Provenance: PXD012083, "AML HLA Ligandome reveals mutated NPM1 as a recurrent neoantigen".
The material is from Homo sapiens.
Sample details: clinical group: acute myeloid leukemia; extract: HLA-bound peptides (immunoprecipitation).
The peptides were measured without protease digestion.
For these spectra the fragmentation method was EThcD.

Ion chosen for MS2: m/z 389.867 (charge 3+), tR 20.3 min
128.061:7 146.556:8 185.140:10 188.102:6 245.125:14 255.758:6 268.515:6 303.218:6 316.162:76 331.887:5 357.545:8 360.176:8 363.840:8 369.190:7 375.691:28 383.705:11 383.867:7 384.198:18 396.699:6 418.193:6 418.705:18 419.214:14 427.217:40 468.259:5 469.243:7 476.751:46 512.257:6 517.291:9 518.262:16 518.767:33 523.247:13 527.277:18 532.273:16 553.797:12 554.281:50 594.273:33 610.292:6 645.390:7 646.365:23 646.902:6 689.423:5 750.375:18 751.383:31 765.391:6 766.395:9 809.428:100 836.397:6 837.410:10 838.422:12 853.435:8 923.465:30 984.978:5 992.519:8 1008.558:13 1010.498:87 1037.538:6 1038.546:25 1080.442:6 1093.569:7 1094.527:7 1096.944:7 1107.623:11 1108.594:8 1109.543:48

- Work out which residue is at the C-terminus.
  Residue: arginine (R).

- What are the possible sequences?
  NTVSRAYNSR, very strong

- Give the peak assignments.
  188.102: a_2
245.125: y_2-NH3
360.176: z_3
375.691: z_6^2
383.705: y_6^2
383.867: prec-H2O^3
384.198: prec-NH3^3
396.699: b_7^2
418.705: y_7-NH3^2
419.214: z_7^2
427.217: y_7^2
476.751: y_8^2
518.262: y_9-H2O^2
518.767: y_9-NH3^2
523.247: z_4
527.277: y_9^2
594.273: z_5
610.292: y_5
646.365: c_6
750.375: z_6
751.383: z_6+H
766.395: y_6
809.428: c_7
836.397: y_7-NH3
837.410: z_7
838.422: z_7+H
853.435: y_7
923.465: c_8
1010.498: c_9
1037.538: z_9

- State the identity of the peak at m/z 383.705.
  m/z: 383.705 | Ion: y_6^2 | Description: the last 6 residues (RAYNSR), charge 2+